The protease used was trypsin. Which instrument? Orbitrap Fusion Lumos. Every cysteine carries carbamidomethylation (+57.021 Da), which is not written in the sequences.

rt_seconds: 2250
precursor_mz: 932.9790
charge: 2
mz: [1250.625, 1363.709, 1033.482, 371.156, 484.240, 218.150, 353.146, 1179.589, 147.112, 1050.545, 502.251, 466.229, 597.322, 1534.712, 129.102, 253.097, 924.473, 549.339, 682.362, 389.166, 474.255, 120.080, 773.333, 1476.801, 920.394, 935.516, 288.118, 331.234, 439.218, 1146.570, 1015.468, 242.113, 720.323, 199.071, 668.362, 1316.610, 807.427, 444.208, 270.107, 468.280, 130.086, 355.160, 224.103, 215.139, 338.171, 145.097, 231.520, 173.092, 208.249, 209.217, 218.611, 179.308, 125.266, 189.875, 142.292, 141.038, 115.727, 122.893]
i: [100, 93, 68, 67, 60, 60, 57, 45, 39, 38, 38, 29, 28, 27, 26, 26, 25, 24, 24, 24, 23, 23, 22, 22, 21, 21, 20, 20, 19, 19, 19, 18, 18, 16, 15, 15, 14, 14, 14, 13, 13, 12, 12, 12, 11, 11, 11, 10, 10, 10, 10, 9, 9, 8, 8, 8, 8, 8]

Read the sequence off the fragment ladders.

A precursor at m/z 932.9790 with charge 2+ means a neutral mass of 1863.943 Da.

y ladder as read from the C-terminus, with water plus a proton (19.018) as the base:
y1 147.112: +128.094 = K
y2 218.150: +71.038 = A
y3 331.234: +113.084 = L/I
y5 549.339: +218.105 = a gap consistent with A + F
y7 807.427: +258.088 = a mass that would fit E + E
y8 935.516: +128.089 = K
y9 1050.545: +115.029 = D
y10 1179.589: +129.044 = E
y11 1250.625: +71.036 = A
y12 1363.709: +113.084 = L/I
y13 1476.801: +113.092 = L/I
From the final y ion to the full peptide (MH+): 388.15 = residues not identified by this step

Series: b; read from: N-terminus; start: a proton (1.007):
b? 288.118: +287.111 = a gap consistent with T + W
b? 389.166: +101.048 = T
b? 502.251: +113.085 = L/I
b? 1316.610: +814.359 = residues not identified by this step
b? 1534.712: +218.102 = a gap consistent with A + F
Delta (MH+ - H2O - last b): 312.23 = residues not identified by this step

From these steps alone: [287.111 Da]TLLAEDK[258.088 Da][218.102 Da]LAK. I and L are not distinguished.

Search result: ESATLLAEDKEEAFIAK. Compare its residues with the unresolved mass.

287.111 = ESA (calculated 287.112)
258.088 = EE (calculated 258.085)
218.102 = AF (calculated 218.106)
Peptide mass: 1863.947 Da (calculated).

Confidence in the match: 0.99
Matched peaks:
| m/z | ion |
|---|---|
| 1250.625 | y11 |
| 1363.709 | y12 |
| 371.156 | b4-18 |
| 484.240 | b5-18 |
| 218.150 | y2 |
| 1179.589 | y10 |
| 147.112 | y1 |
| 1050.545 | y9 |
| 502.251 | b5 |
| 597.322 | b6-18 |
| 1534.712 | b14 |
| 129.102 | y1-18 |
| 924.473 | precursor-17(2+) |
| 549.339 | y5 |
| 682.362 | y12(2+) |
| 389.166 | b4 |
| 474.255 | a5 |
| 120.080 | F immonium |
| 1476.801 | y13 |
| 935.516 | y8 |
| 288.118 | b3 |
| 331.234 | y3 |
| 199.071 | b2-18 |
| 668.362 | b7-18 |
| 1316.610 | b12 |
| 807.427 | y7 |
| 444.208 | int(AEDK) |
| 270.107 | b3-18 |
| 130.086 | y1-17 |
| 215.139 | int(TL) |
| 145.097 | int(AT-28) |
| 173.092 | int(AT) |